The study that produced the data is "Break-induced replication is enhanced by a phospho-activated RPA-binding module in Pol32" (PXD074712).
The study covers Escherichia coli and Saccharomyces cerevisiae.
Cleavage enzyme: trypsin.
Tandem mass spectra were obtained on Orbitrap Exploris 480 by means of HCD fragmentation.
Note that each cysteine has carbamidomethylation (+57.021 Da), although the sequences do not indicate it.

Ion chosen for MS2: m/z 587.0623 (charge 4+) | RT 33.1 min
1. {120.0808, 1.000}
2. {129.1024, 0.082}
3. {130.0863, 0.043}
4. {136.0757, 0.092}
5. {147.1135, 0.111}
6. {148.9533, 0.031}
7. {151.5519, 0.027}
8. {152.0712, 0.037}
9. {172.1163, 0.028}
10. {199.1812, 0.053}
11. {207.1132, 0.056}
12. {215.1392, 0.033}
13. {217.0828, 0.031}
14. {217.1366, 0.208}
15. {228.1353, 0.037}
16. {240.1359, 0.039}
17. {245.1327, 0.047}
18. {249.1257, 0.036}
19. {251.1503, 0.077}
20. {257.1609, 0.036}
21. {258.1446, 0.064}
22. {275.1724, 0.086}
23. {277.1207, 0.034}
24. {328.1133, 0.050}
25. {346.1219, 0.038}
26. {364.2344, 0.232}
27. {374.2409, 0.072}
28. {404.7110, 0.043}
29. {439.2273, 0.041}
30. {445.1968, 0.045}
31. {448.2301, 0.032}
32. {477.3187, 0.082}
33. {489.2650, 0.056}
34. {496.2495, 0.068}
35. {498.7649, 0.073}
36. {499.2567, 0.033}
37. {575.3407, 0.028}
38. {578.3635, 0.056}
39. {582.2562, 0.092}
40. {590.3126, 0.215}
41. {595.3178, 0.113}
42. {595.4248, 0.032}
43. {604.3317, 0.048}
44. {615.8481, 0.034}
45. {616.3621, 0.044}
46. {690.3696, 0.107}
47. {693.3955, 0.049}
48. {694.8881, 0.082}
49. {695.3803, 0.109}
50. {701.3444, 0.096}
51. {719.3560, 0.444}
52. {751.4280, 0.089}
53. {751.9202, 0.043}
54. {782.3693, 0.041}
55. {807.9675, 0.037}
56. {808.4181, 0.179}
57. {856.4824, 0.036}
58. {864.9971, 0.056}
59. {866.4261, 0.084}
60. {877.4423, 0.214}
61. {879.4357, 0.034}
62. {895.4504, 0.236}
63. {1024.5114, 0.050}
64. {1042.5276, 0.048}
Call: MLEDQNLISAHGKTIVVYGTR (very likely, 90%)
Molecular formula: C102H169N29O32S; Calculated mass: 2344.2209 Da; Error: -0.3 ppm; Matched intensity: 23%; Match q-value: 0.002; Taxon: Escherichia coli; Observed mass: 2344.220 Da; Residues whose order the peaks leave open: M1-L2, E3-Q5, S9-A10, H11-K13, T14-V16, Y18-R21
Assigned peaks: 136.0757 imm(Y), 217.1366 a2, 245.1327 b2, 496.2495 y4, 595.3178 y5, 615.8481 y11++, 694.8881 y13++, 719.3560 b13++, 751.4280 y14++, 807.9675 y15++, 856.4824 y16-NH3++, 864.9971 y16++, 1042.5276 y19-NH3++